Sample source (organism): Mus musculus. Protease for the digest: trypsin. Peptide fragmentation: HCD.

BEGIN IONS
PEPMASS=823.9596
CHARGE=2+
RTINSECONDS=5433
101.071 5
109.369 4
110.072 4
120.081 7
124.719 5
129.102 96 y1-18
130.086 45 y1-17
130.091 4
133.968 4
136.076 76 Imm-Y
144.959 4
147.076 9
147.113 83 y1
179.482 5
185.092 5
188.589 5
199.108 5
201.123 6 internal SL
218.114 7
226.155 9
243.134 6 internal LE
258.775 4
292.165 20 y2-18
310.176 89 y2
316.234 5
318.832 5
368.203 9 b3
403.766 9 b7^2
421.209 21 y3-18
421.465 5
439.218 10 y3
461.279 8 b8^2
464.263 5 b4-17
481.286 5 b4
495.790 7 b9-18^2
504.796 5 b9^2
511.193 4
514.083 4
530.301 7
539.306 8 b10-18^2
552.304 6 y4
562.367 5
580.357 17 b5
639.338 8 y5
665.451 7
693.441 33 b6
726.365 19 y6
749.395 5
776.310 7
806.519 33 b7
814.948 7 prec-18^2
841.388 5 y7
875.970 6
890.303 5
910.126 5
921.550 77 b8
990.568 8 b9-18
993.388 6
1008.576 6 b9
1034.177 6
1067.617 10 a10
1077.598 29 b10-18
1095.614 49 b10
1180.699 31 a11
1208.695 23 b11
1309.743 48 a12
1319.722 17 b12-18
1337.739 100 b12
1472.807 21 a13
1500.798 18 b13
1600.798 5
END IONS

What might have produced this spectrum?
NPRIVLLDSSLEYK
Probability correct: 0.99